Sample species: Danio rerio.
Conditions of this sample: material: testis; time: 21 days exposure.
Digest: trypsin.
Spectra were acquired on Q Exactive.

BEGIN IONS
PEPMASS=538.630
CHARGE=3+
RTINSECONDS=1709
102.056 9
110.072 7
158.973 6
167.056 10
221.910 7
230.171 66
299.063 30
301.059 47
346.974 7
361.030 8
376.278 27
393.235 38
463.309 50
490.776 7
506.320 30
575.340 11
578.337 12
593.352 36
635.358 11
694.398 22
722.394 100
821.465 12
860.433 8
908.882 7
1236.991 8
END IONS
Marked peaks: 376.278: y1 +K(tmt); 463.309: y2 +S; 578.337: y3 +D; 635.358: y4 +G; 393.235: b1 +(tmt)-Y; 506.320: b2 +L; 593.352: b3 +S; 722.394: b4 +E; 821.465: b5 +V; 575.340: b3-18; 694.398: a4; 102.056: imm(E); 230.171: tag ion
What it could be:
#1 (tmt)-YLSEVASGDSK(tmt) - firm, 99%
Chemical formula: C65[13C]8H118N14[15N]2O24 | Monoisotopic mass: 1612.8714 Da | Backbone bonds with an ion: 9 of 10 | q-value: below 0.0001 | Precursor neutral mass: 1612.868 Da | Order not shown by the fragments: A6-S7